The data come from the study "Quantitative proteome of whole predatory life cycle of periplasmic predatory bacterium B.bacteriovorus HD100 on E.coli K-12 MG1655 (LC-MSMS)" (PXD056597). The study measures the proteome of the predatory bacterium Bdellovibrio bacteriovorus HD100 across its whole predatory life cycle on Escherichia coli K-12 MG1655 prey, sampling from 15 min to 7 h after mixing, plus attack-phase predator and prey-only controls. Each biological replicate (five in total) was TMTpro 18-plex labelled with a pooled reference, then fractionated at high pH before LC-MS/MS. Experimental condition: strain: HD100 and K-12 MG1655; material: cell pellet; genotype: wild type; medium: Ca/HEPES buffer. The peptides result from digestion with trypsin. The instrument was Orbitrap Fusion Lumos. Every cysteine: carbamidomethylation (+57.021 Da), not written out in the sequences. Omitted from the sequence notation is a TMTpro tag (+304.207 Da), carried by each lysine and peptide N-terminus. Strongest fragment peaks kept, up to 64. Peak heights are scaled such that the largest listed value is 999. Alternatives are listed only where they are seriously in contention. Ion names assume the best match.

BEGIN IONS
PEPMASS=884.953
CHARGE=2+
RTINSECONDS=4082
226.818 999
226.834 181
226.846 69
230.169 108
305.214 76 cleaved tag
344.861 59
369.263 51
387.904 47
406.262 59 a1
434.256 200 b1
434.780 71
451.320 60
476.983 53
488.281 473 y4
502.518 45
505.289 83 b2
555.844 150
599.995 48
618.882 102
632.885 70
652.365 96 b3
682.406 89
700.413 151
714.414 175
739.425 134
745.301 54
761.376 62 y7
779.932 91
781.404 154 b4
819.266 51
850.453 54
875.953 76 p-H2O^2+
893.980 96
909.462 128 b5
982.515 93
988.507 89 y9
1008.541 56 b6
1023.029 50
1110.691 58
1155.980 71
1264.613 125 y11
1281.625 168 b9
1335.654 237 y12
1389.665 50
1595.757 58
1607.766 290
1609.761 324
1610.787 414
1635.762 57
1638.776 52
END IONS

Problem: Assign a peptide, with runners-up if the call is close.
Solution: {"EAFEQVSADIAER": "99%"}

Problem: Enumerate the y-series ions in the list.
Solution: y4, y7, y9, y11 and y12.

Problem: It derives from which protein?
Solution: Flagellar assembly protein FliH (fliH, Q6MHY2), residues 104 to 116.